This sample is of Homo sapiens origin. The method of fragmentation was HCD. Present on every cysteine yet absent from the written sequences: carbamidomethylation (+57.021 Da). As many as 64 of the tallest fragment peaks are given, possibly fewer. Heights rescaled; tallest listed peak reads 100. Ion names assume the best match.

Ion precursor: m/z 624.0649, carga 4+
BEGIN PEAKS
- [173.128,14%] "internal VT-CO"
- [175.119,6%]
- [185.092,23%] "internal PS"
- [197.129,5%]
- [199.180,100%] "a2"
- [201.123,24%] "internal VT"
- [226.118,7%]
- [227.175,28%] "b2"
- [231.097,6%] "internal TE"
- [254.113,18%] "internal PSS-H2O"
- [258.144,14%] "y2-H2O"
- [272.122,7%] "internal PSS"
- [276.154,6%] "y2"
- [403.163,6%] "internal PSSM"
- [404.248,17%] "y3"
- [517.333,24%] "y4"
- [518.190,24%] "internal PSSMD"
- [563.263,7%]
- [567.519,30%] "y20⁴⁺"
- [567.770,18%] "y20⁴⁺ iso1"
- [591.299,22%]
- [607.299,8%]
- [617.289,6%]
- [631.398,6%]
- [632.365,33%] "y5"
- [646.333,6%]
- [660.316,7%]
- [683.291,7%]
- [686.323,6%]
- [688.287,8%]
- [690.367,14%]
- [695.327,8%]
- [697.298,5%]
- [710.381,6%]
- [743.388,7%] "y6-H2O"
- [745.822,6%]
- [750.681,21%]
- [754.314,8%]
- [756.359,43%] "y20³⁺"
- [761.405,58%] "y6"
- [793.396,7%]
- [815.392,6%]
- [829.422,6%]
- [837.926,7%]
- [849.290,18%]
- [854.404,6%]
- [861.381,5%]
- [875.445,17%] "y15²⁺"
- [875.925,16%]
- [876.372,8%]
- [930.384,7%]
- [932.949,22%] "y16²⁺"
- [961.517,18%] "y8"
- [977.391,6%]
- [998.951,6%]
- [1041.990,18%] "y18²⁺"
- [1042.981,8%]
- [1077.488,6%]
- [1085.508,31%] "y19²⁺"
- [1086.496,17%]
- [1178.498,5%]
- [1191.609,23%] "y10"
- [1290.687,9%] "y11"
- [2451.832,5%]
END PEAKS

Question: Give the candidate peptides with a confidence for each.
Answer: LIPSSMDSEDKVTESIEDIKEK
How sure: 99%
Other possibilities: none